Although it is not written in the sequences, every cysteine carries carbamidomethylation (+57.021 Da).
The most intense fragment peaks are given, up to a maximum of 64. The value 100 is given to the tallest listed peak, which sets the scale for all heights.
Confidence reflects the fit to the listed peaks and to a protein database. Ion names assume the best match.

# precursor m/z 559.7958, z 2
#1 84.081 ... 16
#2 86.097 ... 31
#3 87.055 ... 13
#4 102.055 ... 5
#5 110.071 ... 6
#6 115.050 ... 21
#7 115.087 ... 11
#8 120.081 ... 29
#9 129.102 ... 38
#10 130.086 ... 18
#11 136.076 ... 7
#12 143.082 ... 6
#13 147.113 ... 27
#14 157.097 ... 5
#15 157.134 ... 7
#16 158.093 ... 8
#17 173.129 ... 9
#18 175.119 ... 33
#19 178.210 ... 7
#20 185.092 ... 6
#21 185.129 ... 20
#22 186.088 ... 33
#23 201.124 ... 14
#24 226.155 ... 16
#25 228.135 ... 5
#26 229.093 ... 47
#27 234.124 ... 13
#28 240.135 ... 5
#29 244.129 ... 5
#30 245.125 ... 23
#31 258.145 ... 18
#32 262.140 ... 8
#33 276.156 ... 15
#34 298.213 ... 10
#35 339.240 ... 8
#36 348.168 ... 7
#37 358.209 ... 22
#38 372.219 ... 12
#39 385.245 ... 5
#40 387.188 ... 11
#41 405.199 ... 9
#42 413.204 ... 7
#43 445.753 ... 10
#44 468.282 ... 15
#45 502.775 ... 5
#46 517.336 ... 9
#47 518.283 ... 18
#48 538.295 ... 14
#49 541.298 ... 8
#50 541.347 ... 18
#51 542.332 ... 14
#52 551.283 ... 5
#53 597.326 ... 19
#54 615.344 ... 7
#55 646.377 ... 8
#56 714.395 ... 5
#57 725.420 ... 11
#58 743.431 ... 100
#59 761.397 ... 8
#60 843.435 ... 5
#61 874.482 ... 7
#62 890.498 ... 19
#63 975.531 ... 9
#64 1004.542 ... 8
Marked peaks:
ion	m/z
imm K-NH3	84.081
imm L/I	86.097
imm N	87.055
imm E	102.055
imm F	120.081
y1-H2O+	129.102
y1-NH3+	130.086
y1+	147.113
y2-H2O+	258.145
y2+	276.156
internal-PKI	339.240
y6++	372.219
y3-H2O+	387.188
y3+	405.199
y7++	445.753
internal-PKIE	468.282
y8++	502.775
y4+	518.283
internal-PKIEE	597.326
y5+	646.377
y6-H2O+	725.420
y6+	743.431
y7+	890.498
y8+	1004.542
Candidates:
  (ac)-ANFPKIEEK with an M+1 precursor (50%)
  (ac)-AN(deam)FPKIEEK (40%)

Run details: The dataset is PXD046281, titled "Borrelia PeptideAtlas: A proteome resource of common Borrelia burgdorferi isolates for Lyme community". The sample was taken from Borreliella burgdorferi. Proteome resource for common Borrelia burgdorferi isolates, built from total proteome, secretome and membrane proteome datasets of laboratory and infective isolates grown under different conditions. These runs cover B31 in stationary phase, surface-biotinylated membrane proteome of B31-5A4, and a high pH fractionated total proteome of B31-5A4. Conditions of this sample: run type: fraction series; strain: B31-5A4; extract: total proteome, high pH reversed-phase fractionation; fraction: fraction 10.